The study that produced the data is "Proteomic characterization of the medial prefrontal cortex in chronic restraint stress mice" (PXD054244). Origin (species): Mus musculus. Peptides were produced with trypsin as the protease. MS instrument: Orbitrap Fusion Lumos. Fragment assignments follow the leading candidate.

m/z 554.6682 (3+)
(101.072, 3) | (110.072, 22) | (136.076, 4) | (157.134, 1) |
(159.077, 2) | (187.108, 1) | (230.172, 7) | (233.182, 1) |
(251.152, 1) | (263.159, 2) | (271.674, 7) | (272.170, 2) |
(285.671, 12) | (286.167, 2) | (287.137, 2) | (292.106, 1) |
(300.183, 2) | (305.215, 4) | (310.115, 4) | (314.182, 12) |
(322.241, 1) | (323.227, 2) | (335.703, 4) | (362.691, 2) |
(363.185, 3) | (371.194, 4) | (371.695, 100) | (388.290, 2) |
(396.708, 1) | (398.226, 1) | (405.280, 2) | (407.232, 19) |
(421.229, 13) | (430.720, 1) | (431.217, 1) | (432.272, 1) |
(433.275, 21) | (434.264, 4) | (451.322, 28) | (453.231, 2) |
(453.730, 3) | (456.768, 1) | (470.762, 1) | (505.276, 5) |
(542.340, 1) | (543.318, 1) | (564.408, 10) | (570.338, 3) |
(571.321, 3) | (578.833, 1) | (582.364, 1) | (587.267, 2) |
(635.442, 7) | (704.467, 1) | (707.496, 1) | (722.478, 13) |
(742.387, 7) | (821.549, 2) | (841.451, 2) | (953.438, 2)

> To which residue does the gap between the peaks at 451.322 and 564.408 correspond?
That is a gap of 113.086, so it matches leucine or isoleucine (L/I) (residue mass 113.084).

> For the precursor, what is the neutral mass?
Subtract 1.00728 from the m/z and multiply the result by 3: 1660.983 Da.

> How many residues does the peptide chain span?
Residue count: 10.

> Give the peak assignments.
451.322 y1 +K(tmtpro) | 564.408 y2 +I | 635.442 y3 +A | 722.478 y4 +S | 821.549 y5 +V | 433.275 b1 +(tmtpro)-Q | 570.338 b2 +H | 285.671 b2^2 | 314.182 b3^2 +G | 742.387 b4 +D | 371.695 b4^2 | 841.451 b5 +V | 421.229 b5^2 | 470.762 b6^2 +V | 704.467 y4-H2O | 362.691 b4-H2O^2 | 363.185 b4-NH3^2 | 505.276 b7-H2O^2 | 405.280 a1 | 542.340 a2 | 159.077 int. SA | 187.108 int. VS | 310.115 int. HGD | 371.194 int. GDVV | 101.072 imm(Q) | 110.072 imm(H) | 305.215 tag ion

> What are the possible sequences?
(tmtpro)-QHGDVVSAIK(tmtpro) (confidence 0.99)